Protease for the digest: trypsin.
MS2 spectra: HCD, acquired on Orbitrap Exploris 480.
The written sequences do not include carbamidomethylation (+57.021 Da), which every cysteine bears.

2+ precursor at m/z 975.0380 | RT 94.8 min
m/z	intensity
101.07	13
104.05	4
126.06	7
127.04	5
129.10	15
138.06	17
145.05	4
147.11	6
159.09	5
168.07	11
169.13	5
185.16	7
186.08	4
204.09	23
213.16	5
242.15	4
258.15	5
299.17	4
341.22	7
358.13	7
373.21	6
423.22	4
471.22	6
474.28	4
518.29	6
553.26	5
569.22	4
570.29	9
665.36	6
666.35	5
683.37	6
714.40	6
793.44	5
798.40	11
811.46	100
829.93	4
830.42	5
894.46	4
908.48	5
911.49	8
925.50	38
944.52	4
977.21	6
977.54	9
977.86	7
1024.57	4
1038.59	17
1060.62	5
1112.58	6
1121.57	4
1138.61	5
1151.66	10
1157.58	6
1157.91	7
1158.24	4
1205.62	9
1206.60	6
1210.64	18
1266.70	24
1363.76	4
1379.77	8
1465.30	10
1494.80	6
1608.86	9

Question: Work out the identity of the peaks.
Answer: 147.11 [y1], 518.29 [y4], 714.40 [y6], 811.46 [y7], 925.50 [y8], 1038.59 [y9], 1151.66 [y10], 1266.70 [y11], 1379.77 [y12], 1494.80 [y13], 1608.86 [y14], 213.16 [b2], 341.22 [b3], 570.29 [b5], 683.37 [b6], 798.40 [b7], 911.49 [b8], 1024.57 [b9], 1138.61 [b10], 129.10 [y1-H2O], 258.15 [y2-H2O], 793.44 [y7-H2O], 908.48 [y8-NH3], 553.26 [b5-NH3], 665.36 [b6-H2O], 666.35 [b6-NH3], 894.46 [b8-NH3], 1121.57 [b10-NH3], 185.16 [a2], 242.15 [LQ internal], 358.13 [QND internal], 423.22 [PPVE internal], 471.22 [LQND internal], 101.07 [immonium Q]

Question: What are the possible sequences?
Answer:
* VLQNDIDLLNPPVELEK (99%)

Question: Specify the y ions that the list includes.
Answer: y1, y4, y6, y7, y8, y9, y10, y11, y12, y13 and y14.

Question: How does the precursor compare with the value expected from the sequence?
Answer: The expected m/z is 975.0331, making the error +5.0 ppm.

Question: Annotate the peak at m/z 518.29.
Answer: At m/z 518.29: y4, corresponding to the last 4 residues (ELEK), charge 1+.

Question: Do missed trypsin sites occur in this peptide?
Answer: None.